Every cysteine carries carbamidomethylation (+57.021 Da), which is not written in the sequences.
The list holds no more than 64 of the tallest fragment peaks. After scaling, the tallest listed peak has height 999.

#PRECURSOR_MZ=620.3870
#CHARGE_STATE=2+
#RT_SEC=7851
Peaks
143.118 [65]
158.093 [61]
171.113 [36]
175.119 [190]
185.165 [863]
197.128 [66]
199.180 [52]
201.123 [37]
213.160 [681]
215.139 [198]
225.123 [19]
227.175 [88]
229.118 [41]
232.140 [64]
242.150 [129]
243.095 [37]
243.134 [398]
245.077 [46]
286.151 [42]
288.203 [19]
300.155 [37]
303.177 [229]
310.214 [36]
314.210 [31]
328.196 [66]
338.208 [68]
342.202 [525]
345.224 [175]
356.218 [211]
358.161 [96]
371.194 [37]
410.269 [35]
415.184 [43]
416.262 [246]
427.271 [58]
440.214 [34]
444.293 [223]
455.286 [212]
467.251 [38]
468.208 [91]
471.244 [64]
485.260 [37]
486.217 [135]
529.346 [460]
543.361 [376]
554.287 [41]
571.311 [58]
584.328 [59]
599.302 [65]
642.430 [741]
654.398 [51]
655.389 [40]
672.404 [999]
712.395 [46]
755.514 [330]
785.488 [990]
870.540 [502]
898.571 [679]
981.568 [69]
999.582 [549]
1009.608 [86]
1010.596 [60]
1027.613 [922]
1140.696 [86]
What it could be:
#1 VLELIEVVGLR: confident, 99%
Mods: none | Monoisotopic mass: 1238.7598 Da | Share of listed intensity explained: 66% | Backbone bonds with an ion: 10 of 10 | Source protein: Peptide ABC transporter ATP-binding protein (B9G79_08220, A0A1Z3N7Z0) | Residues whose order the peaks leave open: none
Assigned peaks:
mz,ion
143.118,internal GL-28
158.093,y1-17
171.113,internal GL
175.119,y1
185.165,a2
199.180,internal LI-28
201.123,internal EV-28
213.160,b2
215.139,internal LE-28
225.123,internal LE-18
227.175,internal LI
229.118,internal EV
243.134,internal LE
288.203,y2
314.210,a3
328.196,y3-17
338.208,internal LEL-18
342.202,b3
345.224,y3
356.218,internal LEL
427.271,y4-17
444.293,y4
455.286,b4
485.260,internal ELIE
543.361,y5
654.398,y6-18
672.404,y6
785.488,y7
898.571,y8
1009.608,y9-18
1010.596,y9-17
1027.613,y9
1140.696,y10
Likely interfering peptide: AGIEDIILIAGR, 2+, precursor 620.87. Ions: y2 232.140, b3 242.150, y3 303.177, b4 371.194, y4 416.262, b5 486.217, y5 529.346, b6 599.302, y6 642.430, y7 755.514, y8 870.540, y9 999.582

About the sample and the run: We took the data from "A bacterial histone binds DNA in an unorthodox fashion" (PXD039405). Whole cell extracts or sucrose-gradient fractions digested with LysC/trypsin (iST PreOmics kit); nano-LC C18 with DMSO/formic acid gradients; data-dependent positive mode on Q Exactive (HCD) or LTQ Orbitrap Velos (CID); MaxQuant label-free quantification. Experimental condition: organism: Bdellovibrio bacteriovorus; material: cells; extract: whole cell extract; method: Q Exactive, HCD, 120 min gradient. The protease here was trypsin. The fragmentation method was HCD.